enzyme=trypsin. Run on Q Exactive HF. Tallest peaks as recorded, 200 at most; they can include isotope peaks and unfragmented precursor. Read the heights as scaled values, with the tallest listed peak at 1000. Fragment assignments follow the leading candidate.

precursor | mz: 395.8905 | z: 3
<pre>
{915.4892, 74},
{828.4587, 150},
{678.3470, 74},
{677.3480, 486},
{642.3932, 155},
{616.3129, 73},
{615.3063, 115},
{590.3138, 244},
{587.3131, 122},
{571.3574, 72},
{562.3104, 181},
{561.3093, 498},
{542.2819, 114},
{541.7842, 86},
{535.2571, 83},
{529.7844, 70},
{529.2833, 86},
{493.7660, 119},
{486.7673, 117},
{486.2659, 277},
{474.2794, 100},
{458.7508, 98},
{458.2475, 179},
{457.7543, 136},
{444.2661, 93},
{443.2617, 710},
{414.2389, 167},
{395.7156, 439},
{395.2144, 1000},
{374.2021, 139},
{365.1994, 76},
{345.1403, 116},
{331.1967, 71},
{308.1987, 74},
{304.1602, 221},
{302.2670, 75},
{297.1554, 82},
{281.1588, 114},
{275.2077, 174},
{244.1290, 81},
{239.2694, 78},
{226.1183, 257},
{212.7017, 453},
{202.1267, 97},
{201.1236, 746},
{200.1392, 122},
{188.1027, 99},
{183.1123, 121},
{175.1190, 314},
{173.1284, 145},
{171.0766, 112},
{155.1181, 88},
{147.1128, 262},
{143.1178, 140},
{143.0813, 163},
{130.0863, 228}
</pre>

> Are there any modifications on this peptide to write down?
None to report.

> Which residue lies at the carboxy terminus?
K (lysine).

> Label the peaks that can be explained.
147.1128 y1, 443.2617 y4, 571.3574 y5, 642.3932 y6, 828.4587 y8, 915.4892 y9, 458.2475 y9++, 493.7660 y10++, 529.2833 y11++, 200.1392 b2, 615.3063 b7, 130.0863 y1-NH3, 201.1236 y2-NH3, 183.1123 b2-NH3, 587.3131 a7, 297.1554 PQA internal, 345.1403 ASGE internal, 202.1267 y2-NH3 isotope, 444.2661 y4 isotope, 458.7508 y9++ isotope, 529.7844 y11++ isotope, 616.3129 b7 isotope

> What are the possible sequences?
KAASGEAKPQAK
Match confidence: confident, 99%

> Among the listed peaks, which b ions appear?
b2 and b7.

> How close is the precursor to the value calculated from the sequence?
Referenced to the computed m/z of 395.8911, the error is -1.4 ppm.

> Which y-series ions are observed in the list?
y1, y4, y5, y6, y8, y9, y10 and y11.